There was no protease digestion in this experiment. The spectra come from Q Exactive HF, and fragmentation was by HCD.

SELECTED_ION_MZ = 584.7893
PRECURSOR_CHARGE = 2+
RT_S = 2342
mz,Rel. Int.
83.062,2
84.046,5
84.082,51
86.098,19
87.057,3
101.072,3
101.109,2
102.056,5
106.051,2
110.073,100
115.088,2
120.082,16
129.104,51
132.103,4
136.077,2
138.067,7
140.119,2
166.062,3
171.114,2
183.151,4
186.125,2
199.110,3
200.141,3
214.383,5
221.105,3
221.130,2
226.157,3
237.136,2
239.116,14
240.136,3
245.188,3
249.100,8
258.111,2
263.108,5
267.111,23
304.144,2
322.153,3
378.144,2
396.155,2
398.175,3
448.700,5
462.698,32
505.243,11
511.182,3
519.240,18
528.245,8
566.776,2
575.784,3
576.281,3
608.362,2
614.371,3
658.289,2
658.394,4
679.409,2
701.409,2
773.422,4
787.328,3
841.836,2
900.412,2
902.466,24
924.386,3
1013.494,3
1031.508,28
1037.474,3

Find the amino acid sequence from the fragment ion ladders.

The precursor at m/z 584.7893, charge 2+, has a neutral mass of 1167.564 Da.

For the y series, read from the C-terminus and start from water plus a proton (19.018):
y1 132.103: +113.085 = L/I
y2 245.188: +113.085 = L/I
y? 658.394: +413.206 = a gap, not read here
y? 773.422: +115.028 = D
y? 902.466: +129.044 = E
y? 1031.508: +129.042 = E
From the final y ion to the whole peptide (MH+): 137.06 = H

The b ladder begins at 1.007 (a proton) and is read from the N-terminus:
b2 267.111: +266.104 = tentatively E + H, order unknown
b3 396.155: +129.044 = E
b4 511.182: +115.027 = D
b? 924.386: +413.204 = a gap, not read here
b? 1037.474: +113.088 = L/I
From the final b ion to the whole peptide (MH+ minus water): 113.09 = L/I

Combined: HEED[gap 413.204]LL. These steps give only the mass of each gap. Leu and Ile weigh the same, so both are written L.

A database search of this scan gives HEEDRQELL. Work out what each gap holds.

- RQE: calculated 413.202, observed 413.204
Total: 1167.552 Da calculated, 1167.564 Da from the precursor.

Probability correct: 99%
Peaks accounted for: 132.103 [y(1)] | 245.188 [y(2)] | 658.394 [y(5)] | 773.422 [y(6)] | 902.466 [y(7)] | 1031.508 [y(8)] | 267.111 [b(2)] | 396.155 [b(3)] | 511.182 [b(4)] | 398.175 [b(6)++] | 924.386 [b(7)] | 462.698 [b(7)++] | 1037.474 [b(8)] | 519.240 [b(8)++] | 1013.494 [y(8)-H2O] | 249.100 [b(2)-H2O] | 378.144 [b(3)-H2O] | 239.116 [a(2)] | 575.784 [p-H2O++] | 576.281 [p-NH3++] | 258.111 [int(QE)] | 84.046 [imm. E-H2O] | 86.098 [imm. L/I] | 101.072 [imm. Q] | 102.056 [imm. E] | 110.073 [imm. H]